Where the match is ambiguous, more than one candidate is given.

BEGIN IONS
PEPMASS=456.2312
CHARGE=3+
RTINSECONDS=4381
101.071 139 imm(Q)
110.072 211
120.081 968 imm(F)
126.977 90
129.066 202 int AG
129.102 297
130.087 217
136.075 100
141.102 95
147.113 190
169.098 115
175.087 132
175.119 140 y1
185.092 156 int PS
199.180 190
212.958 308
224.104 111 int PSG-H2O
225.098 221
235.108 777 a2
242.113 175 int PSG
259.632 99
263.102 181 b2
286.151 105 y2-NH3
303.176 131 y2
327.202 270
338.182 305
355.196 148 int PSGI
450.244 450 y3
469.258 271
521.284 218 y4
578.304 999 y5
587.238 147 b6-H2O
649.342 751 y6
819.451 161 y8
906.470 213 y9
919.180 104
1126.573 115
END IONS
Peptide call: DFTPSGIAGAFQR - confident
Modified residues: none | Chemical formula: C61H91N17O19 | Calculated mass: 1365.6677 Da | Bond coverage: 9 of 12 | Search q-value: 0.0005

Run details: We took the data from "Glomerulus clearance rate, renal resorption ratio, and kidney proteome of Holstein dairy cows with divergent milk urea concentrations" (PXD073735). The sample comes from Bos taurus. Sample conditions: strain: German Holstein; material: kidney cortex and medulla; medium: total mixed ration, 15% crude protein. Proteolytic enzyme: trypsin. Spectrometer: Q Exactive HF.